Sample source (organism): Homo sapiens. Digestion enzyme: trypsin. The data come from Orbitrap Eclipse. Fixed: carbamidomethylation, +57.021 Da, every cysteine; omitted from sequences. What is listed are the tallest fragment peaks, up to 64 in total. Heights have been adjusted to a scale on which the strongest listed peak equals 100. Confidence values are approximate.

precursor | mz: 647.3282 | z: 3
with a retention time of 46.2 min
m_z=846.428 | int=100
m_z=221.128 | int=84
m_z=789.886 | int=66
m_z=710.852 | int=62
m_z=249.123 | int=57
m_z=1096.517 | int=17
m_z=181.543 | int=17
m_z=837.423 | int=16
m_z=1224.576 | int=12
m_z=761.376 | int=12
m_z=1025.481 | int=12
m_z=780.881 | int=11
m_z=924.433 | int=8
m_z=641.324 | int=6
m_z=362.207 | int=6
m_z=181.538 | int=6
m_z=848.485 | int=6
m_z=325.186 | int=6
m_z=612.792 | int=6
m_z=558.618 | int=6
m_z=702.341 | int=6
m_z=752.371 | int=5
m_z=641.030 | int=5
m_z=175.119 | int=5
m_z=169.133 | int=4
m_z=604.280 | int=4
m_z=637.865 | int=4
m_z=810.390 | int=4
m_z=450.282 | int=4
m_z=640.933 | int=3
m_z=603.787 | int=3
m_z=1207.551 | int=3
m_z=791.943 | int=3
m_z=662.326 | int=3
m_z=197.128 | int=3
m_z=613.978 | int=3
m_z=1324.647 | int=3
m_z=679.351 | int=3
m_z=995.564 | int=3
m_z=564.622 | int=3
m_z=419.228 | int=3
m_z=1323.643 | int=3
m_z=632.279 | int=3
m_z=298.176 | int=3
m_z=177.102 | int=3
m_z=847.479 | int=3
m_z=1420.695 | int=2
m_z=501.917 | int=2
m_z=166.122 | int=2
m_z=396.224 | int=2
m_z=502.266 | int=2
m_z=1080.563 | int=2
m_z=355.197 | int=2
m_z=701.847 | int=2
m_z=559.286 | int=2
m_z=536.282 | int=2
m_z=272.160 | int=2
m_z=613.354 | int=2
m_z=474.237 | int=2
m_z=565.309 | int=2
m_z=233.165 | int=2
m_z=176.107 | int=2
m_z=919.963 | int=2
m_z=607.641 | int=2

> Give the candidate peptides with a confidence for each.
TFIGTPVQATNMNDFKR
P(correct): 99%
Competing matches: none close

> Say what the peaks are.
175.119: y1+
450.282: y3+
565.309: y4+
679.351: y5+
810.390: y6+
924.433: y7+
1025.481: y8+
1096.517: y9+
1224.576: y10+
612.792: y10++
1323.643: y11+
662.326: y11++
1420.695: y12+
710.852: y12++
761.376: y13++
789.886: y14++
846.428: y15++
564.622: y15+++
919.963: y16++
249.123: b2+
362.207: b3+
419.228: b4+
1207.551: y10-NH3+
603.787: y10-H2O++
604.280: y10-NH3++
701.847: y12-H2O++
702.341: y12-NH3++
752.371: y13-H2O++
780.881: y14-H2O++
837.423: y15-H2O++
502.266: b5-H2O+
221.128: a2+
641.324: parent-H2O+++
169.133: internal-PV-CO
197.128: internal-PV
272.160: internal-IGT
298.176: internal-TPV
325.186: internal-PVQ
355.197: internal-GTPV
396.224: internal-PVQA
1324.647: y11+ isotope